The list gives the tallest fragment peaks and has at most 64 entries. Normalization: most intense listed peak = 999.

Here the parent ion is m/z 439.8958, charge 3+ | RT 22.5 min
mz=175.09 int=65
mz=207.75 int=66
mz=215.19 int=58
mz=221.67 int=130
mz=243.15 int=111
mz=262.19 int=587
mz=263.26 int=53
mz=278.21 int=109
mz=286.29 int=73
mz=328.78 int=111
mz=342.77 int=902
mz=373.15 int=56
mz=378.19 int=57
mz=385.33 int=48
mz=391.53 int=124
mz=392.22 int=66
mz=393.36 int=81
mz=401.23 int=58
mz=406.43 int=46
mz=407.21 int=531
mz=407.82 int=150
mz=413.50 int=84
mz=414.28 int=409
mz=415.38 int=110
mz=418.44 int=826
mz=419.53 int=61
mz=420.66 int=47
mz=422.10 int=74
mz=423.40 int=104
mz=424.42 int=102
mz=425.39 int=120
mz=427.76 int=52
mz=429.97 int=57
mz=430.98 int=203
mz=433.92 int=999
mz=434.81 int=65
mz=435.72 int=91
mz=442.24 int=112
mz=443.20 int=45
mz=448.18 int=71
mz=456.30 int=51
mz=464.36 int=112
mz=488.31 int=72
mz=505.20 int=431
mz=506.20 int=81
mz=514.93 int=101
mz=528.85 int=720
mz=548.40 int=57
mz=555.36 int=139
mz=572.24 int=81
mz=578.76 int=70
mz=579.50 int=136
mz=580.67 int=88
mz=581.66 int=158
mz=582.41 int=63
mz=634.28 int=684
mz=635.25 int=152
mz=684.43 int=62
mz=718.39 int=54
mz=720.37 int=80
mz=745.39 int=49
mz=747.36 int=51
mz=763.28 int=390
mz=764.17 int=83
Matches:
1) (+304.21)-HIEEGGESR, 99%
Modifications: a TMTpro tag on the N-terminus; Chemical formula: C48[13C]7H89N15[15N]2O20; Calculated monoisotopic mass: 1316.6645 Da; Precursor error: +0.8 ppm; Intensity explained: 63%; Bonds covered: 8 of 8; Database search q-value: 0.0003; From protein: Acetyl-CoA carboxylase 2 (ACACB, O00763); Location: 1882-1890; Organism: Homo sapiens; Neutral mass: 1316.666 Da; Order taken from the database: none
Fragment assignments: 175.09 = y1; 262.19 = y2; 448.18 = y4; 505.20 = y5; 634.28 = y6; 763.28 = y7; 442.24 = b1; 221.67 = b1++; 555.36 = b2; 278.21 = b2++; 684.43 = b3; 342.77 = b3++; 407.21 = b4++; 435.72 = b5++; 464.36 = b6++; 528.85 = b7++; 572.24 = b8++; 414.28 = a1; 433.92 = p-H2O+++; 443.20 = b1 13C; 506.20 = y5 13C; 635.25 = y6 13C; 764.17 = y7 13C

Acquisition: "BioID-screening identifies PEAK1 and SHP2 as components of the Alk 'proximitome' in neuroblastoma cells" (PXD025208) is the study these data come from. The sample material stems from Homo sapiens. The sample: strain: neuroblastoma cell line expressing inducible ALK-BirA*; material: cells; extract: streptavidin pull-down of biotinylated proteins. enzyme=trypsin. Run on Orbitrap Fusion Lumos, fragmented with CID. Fragment masses are of low resolution, good to about 0.5 m/z.